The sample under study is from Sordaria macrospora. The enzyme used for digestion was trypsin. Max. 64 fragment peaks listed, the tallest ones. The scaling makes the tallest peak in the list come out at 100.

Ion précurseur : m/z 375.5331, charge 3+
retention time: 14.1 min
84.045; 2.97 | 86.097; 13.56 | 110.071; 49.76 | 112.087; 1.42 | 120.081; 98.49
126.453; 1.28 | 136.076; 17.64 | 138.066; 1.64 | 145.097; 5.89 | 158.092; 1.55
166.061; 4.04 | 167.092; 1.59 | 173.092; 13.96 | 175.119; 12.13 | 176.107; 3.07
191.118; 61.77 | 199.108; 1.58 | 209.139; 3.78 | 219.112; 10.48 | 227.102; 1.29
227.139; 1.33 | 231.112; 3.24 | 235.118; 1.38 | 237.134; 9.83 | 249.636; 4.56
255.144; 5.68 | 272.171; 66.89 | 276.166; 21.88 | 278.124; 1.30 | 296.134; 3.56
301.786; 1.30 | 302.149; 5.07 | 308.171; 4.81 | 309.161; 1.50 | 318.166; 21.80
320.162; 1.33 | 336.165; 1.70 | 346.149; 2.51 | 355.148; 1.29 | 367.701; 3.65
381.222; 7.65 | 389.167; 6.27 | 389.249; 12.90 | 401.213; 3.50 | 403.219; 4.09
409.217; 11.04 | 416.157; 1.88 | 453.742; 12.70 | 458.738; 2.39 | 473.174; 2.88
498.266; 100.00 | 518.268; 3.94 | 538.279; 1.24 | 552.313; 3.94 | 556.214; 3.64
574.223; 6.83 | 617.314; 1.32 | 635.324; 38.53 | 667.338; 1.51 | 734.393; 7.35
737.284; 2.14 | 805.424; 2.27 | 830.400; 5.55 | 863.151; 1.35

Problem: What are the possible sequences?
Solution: AFTAVHPEPR (confidence 99%)

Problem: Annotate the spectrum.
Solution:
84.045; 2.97 [immonium E-H2O] | 86.097; 13.56 [?] | 110.071; 49.76 [immonium H] | 112.087; 1.42 [immonium R-NH3] | 120.081; 98.49 [immonium F]
126.453; 1.28 [?] | 136.076; 17.64 [?] | 138.066; 1.64 [?] | 145.097; 5.89 [internal TA-CO] | 158.092; 1.55 [y1-NH3]
166.061; 4.04 [?] | 167.092; 1.59 [?] | 173.092; 13.96 [internal TA] | 175.119; 12.13 [y1] | 176.107; 3.07 [?]
191.118; 61.77 [a2] | 199.108; 1.58 [internal PE-CO] | 209.139; 3.78 [internal VH-CO] | 219.112; 10.48 [b2] | 227.102; 1.29 [internal PE]
227.139; 1.33 [?] | 231.112; 3.24 [?] | 235.118; 1.38 [internal HP] | 237.134; 9.83 [internal VH] | 249.636; 4.56 [y4++]
255.144; 5.68 [y2-NH3] | 272.171; 66.89 [y2] | 276.166; 21.88 [?] | 278.124; 1.30 [?] | 296.134; 3.56 [?]
301.786; 1.30 [?] | 302.149; 5.07 [b3-H2O] | 308.171; 4.81 [internal AVH] | 309.161; 1.50 [y5-H2O++] | 318.166; 21.80 [y5++]
320.162; 1.33 [b3] | 336.165; 1.70 [?] | 346.149; 2.51 [?] | 355.148; 1.29 [?] | 367.701; 3.65 [y6++]
381.222; 7.65 [?] | 389.167; 6.27 [?] | 389.249; 12.90 [?] | 401.213; 3.50 [y3] | 403.219; 4.09 [y7++]
409.217; 11.04 [internal TAVH] | 416.157; 1.88 [?] | 453.742; 12.70 [y8++] | 458.738; 2.39 [?] | 473.174; 2.88 [?]
498.266; 100.00 [y4] | 518.268; 3.94 [y9-H2O++] | 538.279; 1.24 [?] | 552.313; 3.94 [?] | 556.214; 3.64 [?]
574.223; 6.83 [?] | 617.314; 1.32 [y5-H2O] | 635.324; 38.53 [y5] | 667.338; 1.51 [?] | 734.393; 7.35 [y6]
737.284; 2.14 [?] | 805.424; 2.27 [y7] | 830.400; 5.55 [?] | 863.151; 1.35 [?]
Likely interfering peptide: TGHYDYLTR [z=3] - 276.17 y2, 296.13 b3, 389.25 y3, 552.31 y4, 574.22 b5, 667.34 y5, 737.28 b6, 830.40 y6